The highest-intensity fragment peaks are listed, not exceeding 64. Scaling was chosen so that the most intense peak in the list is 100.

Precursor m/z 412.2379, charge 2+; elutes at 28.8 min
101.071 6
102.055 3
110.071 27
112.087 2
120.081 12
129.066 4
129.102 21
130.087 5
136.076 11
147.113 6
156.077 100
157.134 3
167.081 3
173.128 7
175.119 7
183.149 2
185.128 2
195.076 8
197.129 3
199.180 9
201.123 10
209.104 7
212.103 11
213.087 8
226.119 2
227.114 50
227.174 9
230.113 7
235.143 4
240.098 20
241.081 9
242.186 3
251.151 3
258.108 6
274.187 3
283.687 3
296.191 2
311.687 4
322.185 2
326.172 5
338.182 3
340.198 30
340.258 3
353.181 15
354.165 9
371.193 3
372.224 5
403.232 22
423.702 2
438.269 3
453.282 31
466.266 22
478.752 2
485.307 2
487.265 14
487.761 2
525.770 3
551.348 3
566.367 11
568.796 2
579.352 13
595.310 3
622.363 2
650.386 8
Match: QEILLAH
P(correct): 99%
Close rivals: none close
Molecular formula: C37H62N10O11; Mass error: +1.6 ppm; Intensity explained: 69%; Bonds covered: 5 of 6; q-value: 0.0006; Termini: one end was not made by the enzyme
Assignments: 156.077 (y1), 227.114 (y2), 453.282 (y4), 340.198 (y3), 110.071 (imm. H), 403.232 (precursor-H2O 2+), 466.266 (b4-H2O), 240.098 (b2-H2O), 353.181 (b3-H2O), 579.352 (b5-H2O), 566.367 (y5), 241.081 (b2-NH3), 354.165 (b3-NH3), 199.180 (internal IL-CO), 227.174 (internal IL), 650.386 (b6-H2O), 230.113 (a2), 209.104 (y2-H2O), 258.108 (b2), 101.071 (a1), 157.134 (internal LA-CO), 340.258 (internal ILL), 371.193 (b3), 102.055 (imm. E), 283.687 (y5 2+), 322.185 (y3-H2O), 185.128 (internal LA)

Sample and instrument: Recorded for this sample: run type: standard; material: synthetic tryptic peptide pool. Peptides were fragmented with HCD and the spectra were recorded on Orbitrap Fusion ETD. Sample: chemically synthesised peptides.